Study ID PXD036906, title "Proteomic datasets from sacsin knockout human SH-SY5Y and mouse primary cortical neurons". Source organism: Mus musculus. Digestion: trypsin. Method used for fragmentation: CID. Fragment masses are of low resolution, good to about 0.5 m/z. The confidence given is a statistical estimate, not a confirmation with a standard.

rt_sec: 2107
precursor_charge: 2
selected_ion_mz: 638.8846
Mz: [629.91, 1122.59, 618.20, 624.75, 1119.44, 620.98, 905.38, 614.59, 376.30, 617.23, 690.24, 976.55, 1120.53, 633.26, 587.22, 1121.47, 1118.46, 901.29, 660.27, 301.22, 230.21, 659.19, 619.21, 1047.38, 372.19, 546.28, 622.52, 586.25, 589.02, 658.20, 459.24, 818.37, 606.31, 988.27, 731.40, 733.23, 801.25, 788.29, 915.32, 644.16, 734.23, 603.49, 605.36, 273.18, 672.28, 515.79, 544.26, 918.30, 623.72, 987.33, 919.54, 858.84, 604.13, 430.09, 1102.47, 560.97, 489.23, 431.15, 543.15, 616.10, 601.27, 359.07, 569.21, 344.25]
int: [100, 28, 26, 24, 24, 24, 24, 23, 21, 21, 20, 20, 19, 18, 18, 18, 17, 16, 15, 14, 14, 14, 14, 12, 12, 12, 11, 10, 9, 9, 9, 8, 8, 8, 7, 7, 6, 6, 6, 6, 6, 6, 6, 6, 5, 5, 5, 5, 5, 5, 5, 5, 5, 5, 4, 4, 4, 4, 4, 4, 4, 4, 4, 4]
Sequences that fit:
* [TMT6plex]-AASQGSGLK[TMT6plex] (confidence 99%)
Modifications: a TMT 6/10/11-plex tag on the N-terminus and a TMT 6/10/11-plex tag on K9
Elemental formula: C49[13C]8H99N13[15N]2O17
Theoretical neutral mass: 1275.7552 Da
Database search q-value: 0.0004
Source protein: Lysine-rich nucleolar protein 1 (Knop1, Q9Z2Q2)
Location: 132-140
Taxon: Mus musculus
Order not fixed by the main ion series: none
Assignments: a1 273.18 | b1 301.22 | a2 344.25 | y1-NH3 359.07 | b2 372.19 | y1 376.30 | b3 459.24 | y2 489.23 | y3 546.28 | b4-H2O 569.21 | b4 587.22 | prec-H2O^2+ 629.91 | y4 633.26 | b5 644.16 | y5-H2O 672.28 | y5 690.24 | b6 731.40 | b7 788.29 | y6 818.37 | b8 901.29 | y7 905.38 | y8 976.55